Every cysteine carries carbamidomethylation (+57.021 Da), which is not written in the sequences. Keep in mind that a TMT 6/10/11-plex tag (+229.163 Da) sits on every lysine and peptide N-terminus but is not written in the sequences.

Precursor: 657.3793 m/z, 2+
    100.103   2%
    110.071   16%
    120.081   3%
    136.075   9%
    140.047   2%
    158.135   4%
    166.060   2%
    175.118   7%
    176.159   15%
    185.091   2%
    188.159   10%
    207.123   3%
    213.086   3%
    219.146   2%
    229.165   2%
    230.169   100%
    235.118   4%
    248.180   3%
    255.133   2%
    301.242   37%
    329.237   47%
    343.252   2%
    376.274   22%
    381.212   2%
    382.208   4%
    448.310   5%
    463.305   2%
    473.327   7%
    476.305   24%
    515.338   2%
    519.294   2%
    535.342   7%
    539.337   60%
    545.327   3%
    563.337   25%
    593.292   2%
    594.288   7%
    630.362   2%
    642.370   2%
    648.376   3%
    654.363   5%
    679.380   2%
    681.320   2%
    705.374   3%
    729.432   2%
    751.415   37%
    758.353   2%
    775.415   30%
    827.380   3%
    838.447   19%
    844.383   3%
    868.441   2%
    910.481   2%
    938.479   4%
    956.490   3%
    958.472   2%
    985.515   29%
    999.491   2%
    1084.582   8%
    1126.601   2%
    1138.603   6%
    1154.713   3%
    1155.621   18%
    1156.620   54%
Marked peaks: 376.274 (y1 +K), 539.337 (y2 +Y), 654.363 (y3 +D), 751.415 (y4 +P), 838.447 (y5 +S), 985.515 (y6 +F), 329.237 (b1 +V), 476.305 (b2 +F), 563.337 (b3 +S), 775.415 (b5 +PD), 938.479 (b6 +Y), 545.327 (b3-18), 301.242 (a1), 448.310 (a2), 535.342 (a3), 910.481 (a6), 648.376 (prec-18(2+)), 185.091 (SP internal), 213.086 (PD internal), 120.081 (Imm-F), 136.075 (Imm-Y), 230.169 (intact tag)
Suggested sequence: VFSPDYK
Certainty: 99%
Other contenders: -
Theoretical neutral mass: 1312.7433 Da
Mass error: +0.6 ppm
Intensity explained: 68%
Bond coverage: 6 of 6
Protein match: 6-phosphofructo-2-kinase domain-containing protein (NEMVEDRAFT_v1g172607, A7SNT5)
Precursor neutral mass: 1312.744 Da

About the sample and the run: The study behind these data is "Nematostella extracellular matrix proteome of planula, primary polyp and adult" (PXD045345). The sample was sourced from Nematostella vectensis. Experimental condition: material: decellularized mesoglea (extracellular matrix). Protein digestion was performed with trypsin. Analysis was carried out on Q Exactive.